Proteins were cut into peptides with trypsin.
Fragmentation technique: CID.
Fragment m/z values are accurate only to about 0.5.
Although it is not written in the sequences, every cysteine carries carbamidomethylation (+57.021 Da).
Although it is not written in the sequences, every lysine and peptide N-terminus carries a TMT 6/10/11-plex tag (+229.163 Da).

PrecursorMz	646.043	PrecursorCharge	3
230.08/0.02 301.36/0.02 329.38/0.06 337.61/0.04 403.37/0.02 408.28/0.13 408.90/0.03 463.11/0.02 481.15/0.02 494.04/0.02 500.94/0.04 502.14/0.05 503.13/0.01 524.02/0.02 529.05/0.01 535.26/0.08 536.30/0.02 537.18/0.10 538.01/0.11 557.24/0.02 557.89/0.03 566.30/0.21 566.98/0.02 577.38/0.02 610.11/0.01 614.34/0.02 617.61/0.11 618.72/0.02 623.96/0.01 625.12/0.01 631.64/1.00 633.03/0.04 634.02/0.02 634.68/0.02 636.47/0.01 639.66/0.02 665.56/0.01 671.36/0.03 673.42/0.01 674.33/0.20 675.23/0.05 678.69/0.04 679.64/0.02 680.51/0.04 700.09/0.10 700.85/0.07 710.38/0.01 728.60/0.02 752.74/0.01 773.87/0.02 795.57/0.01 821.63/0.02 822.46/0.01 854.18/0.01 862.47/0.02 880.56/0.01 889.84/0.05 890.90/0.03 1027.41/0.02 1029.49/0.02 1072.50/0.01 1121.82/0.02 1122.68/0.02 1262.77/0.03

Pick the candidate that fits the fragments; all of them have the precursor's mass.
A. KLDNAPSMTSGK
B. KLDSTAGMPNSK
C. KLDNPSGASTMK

Chosen: B (KLDSTAGMPNSK). Totals of matched b and y ions: 7 for A, 16 for B and 6 for C.

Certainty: 99%
Peaks accounted for: 674.33 -> y4, 337.61 -> y4²⁺, 862.47 -> y6, 408.28 -> b3²⁺, 538.01 -> b6²⁺, 566.30 -> b7²⁺, 1262.77 -> b8, 631.64 -> b8²⁺, 680.51 -> b9²⁺, 671.36 -> b9-H2O²⁺, 728.60 -> b10-H2O²⁺, 675.23 -> y4 M+1